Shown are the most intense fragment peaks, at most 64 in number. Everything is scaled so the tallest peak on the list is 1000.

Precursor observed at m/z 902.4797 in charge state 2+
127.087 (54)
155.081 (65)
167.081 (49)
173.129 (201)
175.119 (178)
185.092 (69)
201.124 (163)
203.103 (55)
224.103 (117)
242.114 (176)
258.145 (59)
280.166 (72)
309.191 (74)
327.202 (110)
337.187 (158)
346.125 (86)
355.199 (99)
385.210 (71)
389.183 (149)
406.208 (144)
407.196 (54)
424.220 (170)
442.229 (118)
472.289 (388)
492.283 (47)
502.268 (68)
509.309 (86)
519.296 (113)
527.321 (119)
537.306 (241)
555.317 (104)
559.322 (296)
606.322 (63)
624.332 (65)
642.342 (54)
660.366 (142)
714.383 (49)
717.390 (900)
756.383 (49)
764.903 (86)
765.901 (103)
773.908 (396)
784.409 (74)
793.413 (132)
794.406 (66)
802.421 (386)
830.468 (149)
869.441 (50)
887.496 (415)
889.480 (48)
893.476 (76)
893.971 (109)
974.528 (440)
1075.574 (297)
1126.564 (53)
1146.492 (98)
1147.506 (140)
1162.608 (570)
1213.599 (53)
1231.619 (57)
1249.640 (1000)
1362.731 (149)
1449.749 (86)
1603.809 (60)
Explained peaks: 1249.64 is y13 | 717.39 is y7 | 1162.61 is y12 | 974.53 is y10 | 887.50 is y9 | 773.91 is y16^2 | 472.29 is y4 | 802.42 is y17^2 | 1075.57 is y11 | 559.32 is y5 | 537.31 is b6-H2O | 173.13 is a2 | 175.12 is y1 | 242.11 is internal GPS | 424.22 is b5-H2O | 201.12 is b2 | 337.19 is b4-H2O | 1362.73 is y14 | 830.47 is y8 | 660.37 is y6 | 793.41 is y17-H2O^2 | 527.32 is a6 | 442.23 is b5 | 224.10 is internal GPS-H2O | 327.20 is a4 | 893.97 is prec-NH3^2 | 555.32 is b6 | 355.20 is b4 | 764.90 is y16-H2O^2 | 1449.75 is y15 | 893.48 is prec-H2O^2 | 385.21 is internal PSLS | 185.09 is internal PS | 155.08 is internal GP | 624.33 is b7-H2O | 258.15 is b3 | 1231.62 is y13-H2O | 642.34 is b7 | 127.09 is internal GP-CO | 1126.56 is b13-H2O | 167.08 is internal PS-H2O
Sequences that fit:
- SLGPSLSSTSGIGTSPSLR, 99%
PTMs: none
Backbone bonds with an ion: 15 of 18
Taxon: Homo sapiens
Neutral mass: 1802.945 Da

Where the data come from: The specimen is from Homo sapiens. Method used for fragmentation: HCD.